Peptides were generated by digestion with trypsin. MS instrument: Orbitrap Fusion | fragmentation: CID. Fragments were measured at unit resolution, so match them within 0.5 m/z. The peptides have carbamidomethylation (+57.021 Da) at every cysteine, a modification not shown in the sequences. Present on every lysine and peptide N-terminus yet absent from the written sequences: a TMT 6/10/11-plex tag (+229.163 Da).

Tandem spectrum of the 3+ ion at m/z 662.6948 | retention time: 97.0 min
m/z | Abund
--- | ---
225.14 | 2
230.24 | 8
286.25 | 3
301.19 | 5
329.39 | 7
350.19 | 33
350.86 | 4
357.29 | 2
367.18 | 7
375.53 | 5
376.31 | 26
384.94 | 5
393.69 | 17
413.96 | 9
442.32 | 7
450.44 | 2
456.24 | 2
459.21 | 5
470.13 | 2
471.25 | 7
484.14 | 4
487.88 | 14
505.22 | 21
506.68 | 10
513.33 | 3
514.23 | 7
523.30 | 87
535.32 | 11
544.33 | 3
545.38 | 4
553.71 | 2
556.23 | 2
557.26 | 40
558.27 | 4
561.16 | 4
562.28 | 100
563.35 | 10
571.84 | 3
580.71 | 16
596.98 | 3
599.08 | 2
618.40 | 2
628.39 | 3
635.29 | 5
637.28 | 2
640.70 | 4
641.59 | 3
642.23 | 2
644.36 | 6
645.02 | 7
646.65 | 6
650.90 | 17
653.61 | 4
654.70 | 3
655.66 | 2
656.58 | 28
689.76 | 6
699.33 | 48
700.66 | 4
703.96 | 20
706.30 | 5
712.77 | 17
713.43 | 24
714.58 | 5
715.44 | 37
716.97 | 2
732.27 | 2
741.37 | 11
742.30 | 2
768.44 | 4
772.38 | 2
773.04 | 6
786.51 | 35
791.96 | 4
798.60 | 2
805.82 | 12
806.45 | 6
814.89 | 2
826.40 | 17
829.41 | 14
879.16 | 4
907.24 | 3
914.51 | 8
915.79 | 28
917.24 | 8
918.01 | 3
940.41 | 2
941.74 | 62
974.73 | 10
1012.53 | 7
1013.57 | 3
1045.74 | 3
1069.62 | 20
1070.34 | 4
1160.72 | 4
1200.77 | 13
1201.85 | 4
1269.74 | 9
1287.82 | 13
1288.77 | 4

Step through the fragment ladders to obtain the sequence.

Since the precursor at m/z 662.6948 has charge 3+, its neutral mass is 1985.063 Da.

Reading from the C-terminal end, the y series starts at water plus a proton (19.018):
y1 376.31: +357.29 = K(+229.16)
y2 505.22: +128.91 = E
y3 562.28: +57.06 = G
y4 699.33: +137.05 = H
y5 786.51: +87.18 = S
y6 917.24: +130.73 = M
y7 974.73: +57.49 = G
y ion 1160.72: +185.99 = perhaps W, or A + D, or E + G, or S + V (order unknown)
From: last y ion; to: whole peptide (MH+); difference: 825.35 = a gap, not read here

b-ion ladder, read starting at the N-terminus, from a single proton (1.007):
b1 329.39: +328.38 = V with the terminal +229.16
b2 442.32: +112.93 = L/I
b3 557.26: +114.94 = D
b4 656.58: +99.32 = V
b5 713.43: +56.85 = G
b6 826.40: +112.97 = L/I
b7 941.74: +115.34 = D
b8 1012.53: +70.79 = A
b9 1069.62: +57.09 = G
b10 1200.77: +131.15 = M
b11 1287.82: +87.05 = S

The spectrum matches VLDVGIDAGMSHGEK, whose calculated mass is 1985.066 Da. Caveat: nothing in these steps tells L from I.

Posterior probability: 0.99
Fragment annotation: 301.19 a1 | 329.39 b1 | 350.19 y4^2 | 376.31 y1 | 393.69 y5^2 | 413.96 b6^2 | 442.32 b2 | 487.88 y7^2 | 505.22 y2 | 506.68 b8^2 | 523.30 y8^2 | 535.32 b9^2 | 544.33 y3-18 | 557.26 b3 | 558.27 b3 isotope | 562.28 y3 | 563.35 y3 isotope | 580.71 y9^2 | 656.58 b4 | 699.33 y4 | 703.96 b12-18^2 | 712.77 b12^2 | 713.43 b5 | 714.58 b5 isotope | 715.44 y12^2 | 741.37 b13^2 | 768.44 y5-18 | 773.04 y13^2 | 786.51 y5 | 805.82 b14^2 | 826.40 b6 | 829.41 y14^2 | 917.24 y6 | 941.74 b7 | 974.73 y7 | 1012.53 b8 | 1013.57 b8 isotope | 1069.62 b9 | 1160.72 y9 | 1200.77 b10 | 1201.85 b10 isotope | 1269.74 b11-18 | 1287.82 b11 | 1288.77 b11 isotope